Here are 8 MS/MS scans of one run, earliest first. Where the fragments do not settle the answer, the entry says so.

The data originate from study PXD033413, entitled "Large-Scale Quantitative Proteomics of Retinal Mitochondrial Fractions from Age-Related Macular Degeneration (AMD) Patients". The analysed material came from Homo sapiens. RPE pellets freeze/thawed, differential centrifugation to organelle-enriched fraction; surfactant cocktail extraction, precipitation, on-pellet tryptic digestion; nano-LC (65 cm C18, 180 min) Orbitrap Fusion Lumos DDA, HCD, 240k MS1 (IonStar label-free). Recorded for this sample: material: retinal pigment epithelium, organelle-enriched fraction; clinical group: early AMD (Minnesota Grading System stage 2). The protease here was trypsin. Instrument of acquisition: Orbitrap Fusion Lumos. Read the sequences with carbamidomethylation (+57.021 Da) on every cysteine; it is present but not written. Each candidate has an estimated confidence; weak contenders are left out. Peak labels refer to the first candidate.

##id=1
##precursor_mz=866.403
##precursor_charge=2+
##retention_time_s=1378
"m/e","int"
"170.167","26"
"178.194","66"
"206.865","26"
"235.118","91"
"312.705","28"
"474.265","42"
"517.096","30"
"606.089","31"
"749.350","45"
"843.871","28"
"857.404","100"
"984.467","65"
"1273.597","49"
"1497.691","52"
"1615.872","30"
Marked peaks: y4+ = 474.265, y10+ = 984.467, y13+ = 1273.597, y15+ = 1497.691, y15++ = 749.350, b2+ = 235.118, parent-H2O++ = 857.404
Possible identities:
#1 HPSHSTTPSGPGDEVAR, fairly confident, 90%
Chemical formula: C71H110N24O27

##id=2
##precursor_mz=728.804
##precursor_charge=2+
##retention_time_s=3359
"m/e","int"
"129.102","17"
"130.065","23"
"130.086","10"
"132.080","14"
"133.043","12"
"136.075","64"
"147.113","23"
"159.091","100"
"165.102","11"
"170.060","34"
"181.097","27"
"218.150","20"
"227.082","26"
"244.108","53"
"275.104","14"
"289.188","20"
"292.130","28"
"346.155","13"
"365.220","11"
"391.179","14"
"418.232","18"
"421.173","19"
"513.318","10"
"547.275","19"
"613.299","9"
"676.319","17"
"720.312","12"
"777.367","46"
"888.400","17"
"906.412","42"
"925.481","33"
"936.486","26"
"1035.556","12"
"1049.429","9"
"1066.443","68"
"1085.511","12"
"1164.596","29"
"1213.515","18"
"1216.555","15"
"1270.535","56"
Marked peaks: y1+ = 147.113, y2+ = 218.150, y3+ = 289.188, y4+ = 418.232, y5+ = 547.275, y6+ = 676.319, y7+ = 777.367, y8+ = 906.412, y9+ = 1066.443, y10+ = 1213.515, y11+ = 1270.535, b2+ = 244.108, b3+ = 391.179, y1-H2O+ = 129.102, y1-NH3+ = 130.086, y8-H2O+ = 888.400, y9-NH3+ = 1049.429, Imm-C(cam) = 133.043, Imm-W = 159.091
Possible identities:
#1 WGFCETEEEAAK, confident, 99%
Chemical formula: C63H89N15O23S
Likely also present: QLMCPAEDLPQR (2+, m/z 729.35): y4+ = 513.318, y8+ = 925.481, y9+ = 1085.511, y10+ = 1216.555

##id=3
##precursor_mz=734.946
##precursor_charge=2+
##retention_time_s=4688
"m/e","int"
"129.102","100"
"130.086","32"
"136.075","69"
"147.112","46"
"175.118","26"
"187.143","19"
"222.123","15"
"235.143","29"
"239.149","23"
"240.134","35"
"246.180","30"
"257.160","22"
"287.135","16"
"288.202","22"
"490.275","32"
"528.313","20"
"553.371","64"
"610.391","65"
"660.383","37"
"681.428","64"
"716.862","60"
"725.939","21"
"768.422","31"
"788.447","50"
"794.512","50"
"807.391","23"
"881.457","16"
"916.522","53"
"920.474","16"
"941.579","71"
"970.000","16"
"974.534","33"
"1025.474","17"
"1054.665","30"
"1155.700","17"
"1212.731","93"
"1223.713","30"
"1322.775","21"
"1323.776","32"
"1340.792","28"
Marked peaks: y1+ = 147.112, y2+ = 246.180, y5+ = 553.371, y6+ = 610.391, y7+ = 681.428, y8+ = 794.512, y9+ = 941.579, y10+ = 1054.665, y12+ = 1212.731, y13+ = 1340.792, b2+ = 257.160, b5+ = 528.313, b9+ = 916.522, b12+ = 1223.713, b13+ = 1322.775, y1-H2O+ = 129.102, y1-NH3+ = 130.086, y13-NH3+ = 1323.776, b2-H2O+ = 239.149, b2-NH3+ = 240.134, parent-H2O++ = 725.939, internal QGT = 287.135
Possible identities:
#1 KQGTIFLAGPPLVK, confident, 99%
Chemical formula: C70H117N17O17

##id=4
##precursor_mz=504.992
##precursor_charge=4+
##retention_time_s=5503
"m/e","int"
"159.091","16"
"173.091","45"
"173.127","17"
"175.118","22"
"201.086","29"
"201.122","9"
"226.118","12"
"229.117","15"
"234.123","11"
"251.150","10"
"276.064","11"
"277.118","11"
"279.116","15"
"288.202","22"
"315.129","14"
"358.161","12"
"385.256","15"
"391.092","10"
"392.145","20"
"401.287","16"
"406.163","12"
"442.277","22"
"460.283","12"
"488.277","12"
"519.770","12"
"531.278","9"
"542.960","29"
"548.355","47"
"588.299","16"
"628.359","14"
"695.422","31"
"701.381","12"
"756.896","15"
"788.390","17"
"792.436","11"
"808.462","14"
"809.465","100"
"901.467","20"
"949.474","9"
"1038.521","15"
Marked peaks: y1+ = 175.118, y2+ = 288.202, y3+ = 385.256, y4+ = 442.277, y5+ = 628.359, y6+ = 788.390, y7+ = 901.467, y8+ = 1038.521, y8++ = 519.770, y9++ = 588.299, y11++ = 701.381, y13+++ = 542.960, b2+ = 276.064, b3+ = 391.092, y12-NH3++ = 756.896, Imm-W = 159.091
Possible identities:
#1 DCDPQLLHHLCWGPLR, confident, 99%
Chemical formula: C88H133N27O24S2
Likely also present: AENFFILR (2+, m/z 505.28): b2+ = 201.086, b3+ = 315.129, y3+ = 401.287, y4+ = 548.355, y5+ = 695.422, y6+ = 809.465

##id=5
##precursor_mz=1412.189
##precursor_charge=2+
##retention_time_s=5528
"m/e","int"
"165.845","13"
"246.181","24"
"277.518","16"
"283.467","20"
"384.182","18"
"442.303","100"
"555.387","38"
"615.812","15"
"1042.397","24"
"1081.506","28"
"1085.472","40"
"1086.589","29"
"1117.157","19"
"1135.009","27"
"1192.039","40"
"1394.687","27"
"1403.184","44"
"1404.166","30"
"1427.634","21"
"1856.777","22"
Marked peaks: y2+ = 246.181, y4+ = 442.303, y5+ = 555.387, b9+ = 1042.397, b16+ = 1856.777, b19++ = 1085.472, b20++ = 1135.009, parent-H2O++ = 1403.184
Possible identities:
#1 TNHEDSDKDHSFLTNDELAVLPVVK, fairly confident, 90%
Chemical formula: C122H191N33O44

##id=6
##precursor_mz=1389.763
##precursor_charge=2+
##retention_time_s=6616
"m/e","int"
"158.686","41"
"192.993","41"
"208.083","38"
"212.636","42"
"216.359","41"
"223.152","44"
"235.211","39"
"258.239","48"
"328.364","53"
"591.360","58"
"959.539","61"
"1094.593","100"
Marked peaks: y10+ = 959.539, y21++ = 1094.593, b5+ = 591.360, a2+ = 223.152
Possible identities:
#1 LHQLVPPQTDVLLHIDVAAAQTGVSR, tentative, 60%

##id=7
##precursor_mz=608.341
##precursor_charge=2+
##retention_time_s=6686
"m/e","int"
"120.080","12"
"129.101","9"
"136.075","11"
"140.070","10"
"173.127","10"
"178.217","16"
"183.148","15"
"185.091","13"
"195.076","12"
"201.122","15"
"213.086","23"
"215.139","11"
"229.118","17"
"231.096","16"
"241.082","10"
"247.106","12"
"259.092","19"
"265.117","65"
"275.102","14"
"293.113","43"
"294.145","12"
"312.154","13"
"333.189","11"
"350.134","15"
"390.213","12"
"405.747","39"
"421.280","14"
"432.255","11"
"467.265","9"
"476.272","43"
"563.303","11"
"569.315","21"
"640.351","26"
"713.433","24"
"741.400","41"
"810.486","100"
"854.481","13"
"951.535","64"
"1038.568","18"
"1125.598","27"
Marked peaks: y3+ = 390.213, y6+ = 713.433, y7+ = 810.486, y7++ = 405.747, b2+ = 293.113, y1-H2O+ = 129.101, b2-H2O+ = 275.102, a2+ = 265.117, internal IPPL = 421.280, Imm-Y = 136.075
Possible identities:
#1 EYIPPLIWGK, fairly confident, 90%
Chemical formula: C61H90N12O14

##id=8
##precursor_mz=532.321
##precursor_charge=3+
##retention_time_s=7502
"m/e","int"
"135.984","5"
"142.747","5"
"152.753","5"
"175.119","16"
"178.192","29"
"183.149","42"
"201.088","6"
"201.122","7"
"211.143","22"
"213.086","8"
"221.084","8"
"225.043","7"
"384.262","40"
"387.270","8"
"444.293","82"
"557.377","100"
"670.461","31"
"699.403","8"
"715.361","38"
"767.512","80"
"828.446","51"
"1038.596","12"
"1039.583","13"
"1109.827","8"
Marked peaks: y1+ = 175.119, y3+ = 387.270, y4+ = 444.293, y5+ = 557.377, y6+ = 670.461, y7+ = 767.512, y7++ = 384.262, b7+ = 715.361, b8+ = 828.446, b10+ = 1038.596, internal LP-CO = 183.149, internal AE = 201.088, internal LP = 211.143
Possible identities:
#1 SKAEELGLPILGVLR, confident, 99%
Chemical formula: C72H127N19O21